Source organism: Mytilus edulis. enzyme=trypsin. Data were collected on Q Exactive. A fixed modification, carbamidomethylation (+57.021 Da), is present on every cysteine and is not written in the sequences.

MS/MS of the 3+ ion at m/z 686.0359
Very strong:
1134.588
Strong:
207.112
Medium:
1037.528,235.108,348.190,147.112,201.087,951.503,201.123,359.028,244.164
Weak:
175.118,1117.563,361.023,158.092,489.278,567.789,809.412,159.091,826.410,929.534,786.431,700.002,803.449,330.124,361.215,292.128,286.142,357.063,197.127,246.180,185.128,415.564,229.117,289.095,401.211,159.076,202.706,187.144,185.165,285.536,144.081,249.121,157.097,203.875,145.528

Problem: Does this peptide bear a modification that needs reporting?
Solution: No reportable modification.

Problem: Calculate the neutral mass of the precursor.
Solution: Multiplying (m/z − 1.00728) by 3 gives a neutral mass of 2055.086 Da.

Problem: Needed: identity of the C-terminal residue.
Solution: R, arginine.

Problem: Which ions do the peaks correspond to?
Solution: y1-17 = 158.092 | y1 = 175.118 | internal IA = 185.128 | a2 = 207.112 | b2 = 235.108 | internal YQ = 292.128 | b3 = 348.190 | y3 = 361.215 | b4-18 = 401.211 | y4 = 489.278 | y10(2+) = 567.789 | y7 = 803.449 | b7 = 809.412 | y9 = 1037.528 | y10-17 = 1117.563 | y10 = 1134.588

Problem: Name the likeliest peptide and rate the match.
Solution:
  SFIAYQVIPSFSNIQVSR [high, 99%]

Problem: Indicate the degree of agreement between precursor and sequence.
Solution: Computed m/z 686.0336, giving +3.4 ppm error.

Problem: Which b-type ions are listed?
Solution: b2, b3 and b7.